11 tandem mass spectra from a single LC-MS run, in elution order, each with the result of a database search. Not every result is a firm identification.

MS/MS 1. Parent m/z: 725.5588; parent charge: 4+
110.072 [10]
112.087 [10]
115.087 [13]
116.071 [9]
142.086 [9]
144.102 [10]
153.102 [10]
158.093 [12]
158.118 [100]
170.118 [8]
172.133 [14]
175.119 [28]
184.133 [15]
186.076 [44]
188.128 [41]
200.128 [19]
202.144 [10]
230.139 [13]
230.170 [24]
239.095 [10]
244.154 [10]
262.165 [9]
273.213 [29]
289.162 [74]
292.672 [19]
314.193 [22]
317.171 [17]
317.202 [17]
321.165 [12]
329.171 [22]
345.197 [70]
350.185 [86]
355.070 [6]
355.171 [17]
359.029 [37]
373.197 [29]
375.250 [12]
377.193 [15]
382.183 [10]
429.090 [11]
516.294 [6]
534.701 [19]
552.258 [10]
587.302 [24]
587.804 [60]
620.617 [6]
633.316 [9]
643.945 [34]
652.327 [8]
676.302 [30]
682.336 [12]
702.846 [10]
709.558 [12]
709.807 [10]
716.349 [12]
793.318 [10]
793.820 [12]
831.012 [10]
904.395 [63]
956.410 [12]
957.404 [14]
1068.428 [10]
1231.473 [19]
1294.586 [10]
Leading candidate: [+229.1629]-DM[+15.9949]RDPAVC[+57.0215]RPC[+57.0215]DC[+57.0215]DPMGSQDGGR isolated at M+2 - very likely
Fragment matches:
  112.087 immonium R-17
  158.093 y1-17
  175.119 y1
  230.170 intact tag
  289.162 y3
  317.202 a1
  345.197 b1
  382.183 b4(2+)
  676.302 y7
  904.395 y9

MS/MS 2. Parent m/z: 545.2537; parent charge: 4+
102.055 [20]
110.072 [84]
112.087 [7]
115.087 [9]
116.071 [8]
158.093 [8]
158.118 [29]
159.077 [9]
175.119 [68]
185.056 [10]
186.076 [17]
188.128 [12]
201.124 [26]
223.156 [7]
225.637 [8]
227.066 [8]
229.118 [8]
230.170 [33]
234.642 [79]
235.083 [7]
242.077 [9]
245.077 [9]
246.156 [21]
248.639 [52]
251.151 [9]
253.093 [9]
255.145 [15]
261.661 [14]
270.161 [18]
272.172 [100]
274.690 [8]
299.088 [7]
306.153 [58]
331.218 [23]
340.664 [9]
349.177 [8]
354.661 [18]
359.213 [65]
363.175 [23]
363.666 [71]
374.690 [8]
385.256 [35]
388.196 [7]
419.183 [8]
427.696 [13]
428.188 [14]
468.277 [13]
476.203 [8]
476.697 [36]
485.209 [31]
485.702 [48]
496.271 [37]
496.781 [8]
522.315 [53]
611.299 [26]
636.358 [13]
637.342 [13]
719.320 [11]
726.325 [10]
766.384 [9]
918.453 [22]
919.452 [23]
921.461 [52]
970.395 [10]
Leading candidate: [+229.1629]-EHDN[+0.9840]EDLGDSAENHLPR - toss-up; else [+229.1629]-EHDNEDLGDSAEN[+0.9840]HLPR - toss-up
Fragment matches for the first candidate:
  102.055 immonium E
  110.072 immonium H
  112.087 immonium R-17
  158.093 y1-17
  159.077 SA internal
  175.119 y1
  201.124 DL-28 internal
  223.156 HL-28 internal
  227.066 N[+0.9840]E-18 internal
  229.118 DL internal
  230.170 intact tag
  245.077 N[+0.9840]E internal
  248.639 b2(2+)
  251.151 HL internal
  253.093 HD internal
  255.145 y2-17
  261.661 y4(2+)
  272.172 y2
  306.153 b3(2+)
  331.218 a1
  354.661 b4-18(2+)
  359.213 b1
  363.666 b4(2+)
  374.690 y6-17(2+)
  385.256 y3
  419.183 b5-18(2+)
  428.188 b5(2+)
  468.277 a2
  476.697 b6-18(2+)
  485.702 b6(2+)
  496.271 b2
  522.315 y4
  611.299 b3
  636.358 y5
  726.325 b4
  970.395 b6

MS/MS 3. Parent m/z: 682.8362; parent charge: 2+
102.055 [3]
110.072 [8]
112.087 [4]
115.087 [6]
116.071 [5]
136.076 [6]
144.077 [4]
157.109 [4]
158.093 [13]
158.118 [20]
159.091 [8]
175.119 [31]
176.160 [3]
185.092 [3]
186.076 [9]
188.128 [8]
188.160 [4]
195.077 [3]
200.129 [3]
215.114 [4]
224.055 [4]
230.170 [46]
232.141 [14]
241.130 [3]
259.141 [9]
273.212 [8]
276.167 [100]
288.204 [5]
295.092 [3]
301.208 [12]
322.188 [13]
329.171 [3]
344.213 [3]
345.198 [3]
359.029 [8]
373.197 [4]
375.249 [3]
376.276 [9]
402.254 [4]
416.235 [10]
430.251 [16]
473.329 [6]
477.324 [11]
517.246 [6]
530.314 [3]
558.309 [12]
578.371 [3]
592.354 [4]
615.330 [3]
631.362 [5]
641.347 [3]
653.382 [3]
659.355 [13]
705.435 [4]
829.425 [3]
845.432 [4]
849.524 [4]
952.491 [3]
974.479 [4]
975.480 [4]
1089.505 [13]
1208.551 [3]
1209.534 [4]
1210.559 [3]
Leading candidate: [+229.1629]-AEQTWEN[+0.9840]TR - near certain
Fragment matches:
  102.055 immonium E
  112.087 immonium R-17
  157.109 y1-18
  158.093 y1-17
  159.091 immonium W
  175.119 y1
  230.170 intact tag
  259.141 y2-17
  273.212 a1
  276.167 y2
  301.208 b1
  402.254 a2
  430.251 b2
  530.314 a3
  558.309 b3
  631.362 a4
  641.347 b4-18
  659.355 b4
  845.432 b5
  974.479 b6
  975.480 b6 isotope
  1089.505 b7

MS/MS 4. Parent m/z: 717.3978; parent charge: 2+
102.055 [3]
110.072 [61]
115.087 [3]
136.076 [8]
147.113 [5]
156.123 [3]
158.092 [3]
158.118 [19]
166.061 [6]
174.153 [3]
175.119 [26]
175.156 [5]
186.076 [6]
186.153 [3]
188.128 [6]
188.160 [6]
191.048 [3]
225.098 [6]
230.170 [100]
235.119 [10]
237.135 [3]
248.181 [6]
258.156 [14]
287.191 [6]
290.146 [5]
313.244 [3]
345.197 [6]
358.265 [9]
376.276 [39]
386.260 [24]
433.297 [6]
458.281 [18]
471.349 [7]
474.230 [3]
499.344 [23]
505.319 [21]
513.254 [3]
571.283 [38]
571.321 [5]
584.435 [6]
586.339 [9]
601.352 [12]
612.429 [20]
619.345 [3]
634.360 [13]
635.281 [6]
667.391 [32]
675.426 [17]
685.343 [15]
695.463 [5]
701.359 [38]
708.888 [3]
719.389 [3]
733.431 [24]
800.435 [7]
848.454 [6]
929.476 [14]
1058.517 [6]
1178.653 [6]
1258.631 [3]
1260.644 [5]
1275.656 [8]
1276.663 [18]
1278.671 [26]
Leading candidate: [+229.1629]-K[+100.0160]QDVEEK[+229.1629] - very likely
Fragment matches:
  102.055 immonium E
  230.170 intact tag
  358.265 y1-18
  376.276 y1
  458.281 b1
  505.319 y2
  586.339 b2
  634.360 y3
  701.359 b3
  708.888 precursor-17(2+)
  733.431 y4
  800.435 b4
  848.454 y5
  929.476 b5
  1058.517 b6

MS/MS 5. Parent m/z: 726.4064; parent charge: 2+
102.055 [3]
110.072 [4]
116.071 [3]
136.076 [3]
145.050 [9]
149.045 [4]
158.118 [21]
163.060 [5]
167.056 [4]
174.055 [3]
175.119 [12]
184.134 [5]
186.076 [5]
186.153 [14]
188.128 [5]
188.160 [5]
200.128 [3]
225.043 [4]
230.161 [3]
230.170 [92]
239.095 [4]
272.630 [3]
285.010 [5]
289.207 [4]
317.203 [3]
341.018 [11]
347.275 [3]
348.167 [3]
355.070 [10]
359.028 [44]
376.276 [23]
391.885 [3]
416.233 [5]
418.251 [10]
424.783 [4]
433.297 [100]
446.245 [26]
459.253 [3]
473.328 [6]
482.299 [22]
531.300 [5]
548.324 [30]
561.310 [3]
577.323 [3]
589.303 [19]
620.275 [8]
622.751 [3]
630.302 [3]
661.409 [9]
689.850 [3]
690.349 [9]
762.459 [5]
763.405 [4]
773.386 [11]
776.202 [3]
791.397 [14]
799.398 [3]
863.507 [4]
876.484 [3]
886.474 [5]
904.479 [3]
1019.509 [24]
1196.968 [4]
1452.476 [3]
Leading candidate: [+229.1629]-SEE[+14.0157]TTIDGK[+229.1629] - very likely
Fragment matches:
  102.055 immonium E
  230.170 intact tag
  289.207 a1
  317.203 b1
  376.276 y1
  418.251 a2
  433.297 y2
  446.245 b2
  531.300 y3-17
  548.324 y3
  561.310 a3
  589.303 b3
  661.409 y4
  690.349 b4
  762.459 y5
  763.405 a5
  773.386 b5-18
  791.397 b5
  863.507 y6
  876.484 a6
  886.474 b6-18
  904.479 b6
  1019.509 b7

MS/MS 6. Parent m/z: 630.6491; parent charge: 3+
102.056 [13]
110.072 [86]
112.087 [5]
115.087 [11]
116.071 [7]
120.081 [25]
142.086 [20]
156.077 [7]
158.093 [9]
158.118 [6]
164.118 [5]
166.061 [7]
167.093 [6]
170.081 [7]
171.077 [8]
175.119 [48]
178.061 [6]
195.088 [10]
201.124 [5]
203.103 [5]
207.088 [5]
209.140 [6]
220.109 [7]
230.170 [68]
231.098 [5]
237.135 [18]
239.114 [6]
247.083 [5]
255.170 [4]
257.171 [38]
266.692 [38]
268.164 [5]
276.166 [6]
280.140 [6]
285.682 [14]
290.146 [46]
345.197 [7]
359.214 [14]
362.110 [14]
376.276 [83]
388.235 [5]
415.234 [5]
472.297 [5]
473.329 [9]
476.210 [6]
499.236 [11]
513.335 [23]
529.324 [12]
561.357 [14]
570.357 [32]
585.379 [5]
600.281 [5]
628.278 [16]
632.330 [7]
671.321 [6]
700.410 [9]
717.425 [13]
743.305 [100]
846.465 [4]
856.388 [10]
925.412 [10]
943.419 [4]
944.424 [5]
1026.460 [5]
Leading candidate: [+229.1629]-GD[-18.0106]DEDISTEFGHK[+229.1629] - toss-up; else [+229.1629]-GDD[-18.0106]EDISTEFGHK[+229.1629] - toss-up
Fragment matches for the first candidate:
  102.056 immonium E
  110.072 immonium H
  120.081 immonium F
  167.093 GH-28 internal
  195.088 GH internal
  201.124 IS internal
  203.103 TE-28 internal
  230.170 intact tag
  231.098 TE internal
  257.171 y2(2+)
  285.682 y3(2+)
  359.214 y4(2+)
  376.276 y1
  499.236 b3
  513.335 y2
  570.357 y3
  600.281 a4
  628.278 b4
  717.425 y4
  743.305 b5
  846.465 y5
  856.388 b6
  925.412 b7-18
  943.419 b7
  944.424 b7 isotope
  1026.460 b8-18

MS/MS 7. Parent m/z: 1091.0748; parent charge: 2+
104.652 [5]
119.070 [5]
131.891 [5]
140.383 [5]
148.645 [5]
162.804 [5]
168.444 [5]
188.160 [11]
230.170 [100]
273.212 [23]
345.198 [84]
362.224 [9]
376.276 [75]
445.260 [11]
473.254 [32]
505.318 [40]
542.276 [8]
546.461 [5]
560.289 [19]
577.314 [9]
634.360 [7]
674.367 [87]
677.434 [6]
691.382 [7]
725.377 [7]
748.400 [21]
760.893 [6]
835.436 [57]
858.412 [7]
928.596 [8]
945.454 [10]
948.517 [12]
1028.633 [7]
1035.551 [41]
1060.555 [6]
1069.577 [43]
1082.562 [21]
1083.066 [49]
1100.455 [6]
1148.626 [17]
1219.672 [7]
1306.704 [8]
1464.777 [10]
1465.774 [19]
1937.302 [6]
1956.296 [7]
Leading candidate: [+229.1629]-DQSRSASALSISGGEEK[+229.1629] isolated at M+1 - very likely
Fragment matches:
  230.170 intact tag
  345.198 b1
  376.276 y1
  445.260 a2
  473.254 b2
  505.318 y2
  542.276 b3-18
  560.289 b3
  634.360 y3
  691.382 y4
  748.400 y5
  835.436 y6
  948.517 y7
  1035.551 y8
  1148.626 y9
  1219.672 y10
  1306.704 y11
  1464.777 y13
  1465.774 y13 isotope

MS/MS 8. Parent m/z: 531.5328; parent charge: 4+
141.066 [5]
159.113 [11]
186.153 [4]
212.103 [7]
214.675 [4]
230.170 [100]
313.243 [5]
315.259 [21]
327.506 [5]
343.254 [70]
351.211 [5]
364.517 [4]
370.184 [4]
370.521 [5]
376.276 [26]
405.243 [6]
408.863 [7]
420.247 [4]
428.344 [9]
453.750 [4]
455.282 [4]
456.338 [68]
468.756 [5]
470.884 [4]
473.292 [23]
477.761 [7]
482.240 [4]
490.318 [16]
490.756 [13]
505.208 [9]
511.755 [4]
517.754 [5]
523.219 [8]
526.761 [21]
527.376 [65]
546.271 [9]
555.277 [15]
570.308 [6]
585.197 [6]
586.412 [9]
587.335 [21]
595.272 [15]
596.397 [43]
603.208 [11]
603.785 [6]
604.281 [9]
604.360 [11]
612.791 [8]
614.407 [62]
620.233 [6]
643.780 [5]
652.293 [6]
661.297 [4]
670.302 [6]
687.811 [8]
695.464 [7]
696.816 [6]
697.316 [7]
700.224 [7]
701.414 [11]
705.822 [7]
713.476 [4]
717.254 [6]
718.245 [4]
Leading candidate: [+229.1629]-LIASVADDEAAVPNNK[+229.1629] with a calcium ion in place of two protons (+37.947 Da); the site is not settled - very likely
Fragment matches:
  212.103 PN internal
  230.170 intact tag
  315.259 a1
  343.254 b1
  351.211 y4(2+)
  376.276 y1
  428.344 a2
  456.338 b2
  473.292 y2-17
  490.318 y2
  527.376 b3
  546.271 y8-18(2+)
  555.277 y8(2+)
  586.412 a4
  587.335 y3-17
  596.397 b4-18
  603.785 y9-18(2+)
  604.281 y9-17(2+)
  604.360 y3
  612.791 y9(2+)
  614.407 b4
  661.297 y10-18(2+)
  670.302 y10(2+)
  695.464 b5-18
  696.816 y11-18(2+)
  697.316 y11-17(2+)
  701.414 y4
  705.822 y11(2+)
  713.476 b5

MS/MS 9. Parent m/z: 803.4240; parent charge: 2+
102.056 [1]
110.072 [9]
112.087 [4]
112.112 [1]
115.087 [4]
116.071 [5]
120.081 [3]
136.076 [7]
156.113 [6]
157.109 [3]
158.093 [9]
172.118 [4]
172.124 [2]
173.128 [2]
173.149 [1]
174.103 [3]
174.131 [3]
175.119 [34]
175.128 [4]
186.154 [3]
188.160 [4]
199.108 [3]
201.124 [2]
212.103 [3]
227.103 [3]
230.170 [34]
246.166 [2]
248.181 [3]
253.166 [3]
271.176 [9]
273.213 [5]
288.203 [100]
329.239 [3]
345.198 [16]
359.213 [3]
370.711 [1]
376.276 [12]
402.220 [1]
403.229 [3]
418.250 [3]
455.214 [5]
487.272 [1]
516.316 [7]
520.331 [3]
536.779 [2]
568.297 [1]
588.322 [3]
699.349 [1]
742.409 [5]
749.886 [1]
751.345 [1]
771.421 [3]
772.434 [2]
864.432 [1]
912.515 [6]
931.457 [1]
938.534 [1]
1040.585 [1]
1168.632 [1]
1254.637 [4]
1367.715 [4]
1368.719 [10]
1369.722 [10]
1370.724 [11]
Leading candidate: [+229.1629]-EQTM[+31.9898]LPELDLR - very likely
Fragment matches:
  102.056 immonium E
  112.087 immonium R-17
  157.109 y1-18
  158.093 y1-17
  175.119 y1
  199.108 PE-28 internal
  227.103 PE internal
  230.170 intact tag
  271.176 y2-17
  288.203 y2
  359.213 b1
  403.229 y3
  455.214 PELD internal
  487.272 b2
  516.316 y4
  568.297 PELDL internal
  588.322 b3
  742.409 y6
  751.345 b4
  864.432 b5

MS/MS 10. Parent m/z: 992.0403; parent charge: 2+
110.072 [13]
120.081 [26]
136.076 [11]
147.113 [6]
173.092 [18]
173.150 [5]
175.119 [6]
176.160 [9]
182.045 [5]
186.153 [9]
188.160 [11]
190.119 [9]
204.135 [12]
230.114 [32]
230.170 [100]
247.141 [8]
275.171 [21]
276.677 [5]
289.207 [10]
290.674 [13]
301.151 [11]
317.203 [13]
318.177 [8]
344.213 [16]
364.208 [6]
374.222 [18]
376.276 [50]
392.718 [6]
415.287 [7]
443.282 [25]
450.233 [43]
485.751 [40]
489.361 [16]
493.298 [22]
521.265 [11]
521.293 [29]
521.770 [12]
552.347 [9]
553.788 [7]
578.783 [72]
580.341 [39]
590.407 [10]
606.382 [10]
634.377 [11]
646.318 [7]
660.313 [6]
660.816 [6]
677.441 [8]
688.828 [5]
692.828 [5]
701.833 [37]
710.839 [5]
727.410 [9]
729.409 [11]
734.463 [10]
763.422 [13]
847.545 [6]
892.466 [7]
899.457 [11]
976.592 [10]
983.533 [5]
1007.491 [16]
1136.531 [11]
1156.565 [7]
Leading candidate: [+229.1629]-SGFIEEDELGSTLK[+229.1629] - likely
Fragment matches:
  120.081 immonium F
  230.170 intact tag
  289.207 a1
  317.203 b1
  374.222 b2
  376.276 y1
  489.361 y2
  493.298 a3
  521.293 b3
  590.407 y3
  606.382 a4
  634.377 b4
  677.441 y4
  734.463 y5
  763.422 b5
  847.545 y6
  892.466 b6
  976.592 y7
  983.533 precursor-17(2+)
  1007.491 b7
  1136.531 b8

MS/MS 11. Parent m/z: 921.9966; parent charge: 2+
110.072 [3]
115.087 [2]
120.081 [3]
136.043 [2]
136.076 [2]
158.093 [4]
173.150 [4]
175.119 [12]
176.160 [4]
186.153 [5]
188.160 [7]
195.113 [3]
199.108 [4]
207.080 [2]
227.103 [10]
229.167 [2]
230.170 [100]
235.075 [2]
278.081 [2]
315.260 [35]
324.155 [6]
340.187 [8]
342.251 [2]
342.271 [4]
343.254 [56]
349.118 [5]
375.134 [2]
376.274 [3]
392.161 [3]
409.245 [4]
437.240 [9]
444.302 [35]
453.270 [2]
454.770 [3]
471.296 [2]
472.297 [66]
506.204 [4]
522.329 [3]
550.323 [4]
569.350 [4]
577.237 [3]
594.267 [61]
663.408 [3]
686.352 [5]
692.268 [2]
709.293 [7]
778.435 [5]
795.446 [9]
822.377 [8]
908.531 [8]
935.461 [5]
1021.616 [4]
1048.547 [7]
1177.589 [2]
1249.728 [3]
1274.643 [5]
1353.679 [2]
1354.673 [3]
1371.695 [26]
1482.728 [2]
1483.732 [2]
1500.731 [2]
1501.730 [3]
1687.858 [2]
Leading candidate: [+229.1629]-LEPPELILDANM[+31.9898]AR - very likely
Fragment matches:
  158.093 y1-17
  175.119 y1
  195.113 PP internal
  199.108 EP-28 internal
  207.080 M[+31.9898]A-28 internal
  227.103 EP internal
  230.170 intact tag
  235.075 M[+31.9898]A internal
  278.081 NM[+31.9898] internal
  315.260 a1
  324.155 EPP internal
  340.187 PEL internal
  343.254 b1
  349.118 ANM[+31.9898] internal
  392.161 y3-17
  437.240 PPEL internal
  444.302 a2
  453.270 PELI internal
  472.297 b2
  506.204 y4-17
  550.323 PPELI internal
  569.350 b3
  577.237 y5-17
  594.267 y5
  663.408 PPELIL internal
  686.352 y12(2+)
  692.268 y6-17
  709.293 y6
  795.446 b5
  822.377 y7
  908.531 b6
  935.461 y8
  1021.616 b7
  1048.547 y9
  1177.589 y10
  1249.728 b9
  1274.643 y11
  1353.679 y12-18
  1354.673 y12-17
  1371.695 y12
  1482.728 y13-18
  1483.732 y13-18 isotope
  1500.731 y13
  1501.730 y13 isotope

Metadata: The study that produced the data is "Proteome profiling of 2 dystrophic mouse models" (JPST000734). Organism: Mus musculus. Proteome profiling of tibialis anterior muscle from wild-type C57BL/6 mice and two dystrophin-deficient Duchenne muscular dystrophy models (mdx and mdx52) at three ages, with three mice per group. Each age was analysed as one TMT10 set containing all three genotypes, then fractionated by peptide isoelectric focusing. Sample conditions: strain: C57BL/6 background; material: tibialis anterior muscle; health: mixed: healthy and Duchenne muscular dystrophy models; time: 80 weeks of age; multiplexed genotypes: wild type, mdx, mdx52 (3 mice each); fraction: IEF fraction 22. Protein digestion was performed with trypsin. Run on Q Exactive, fragmented with HCD.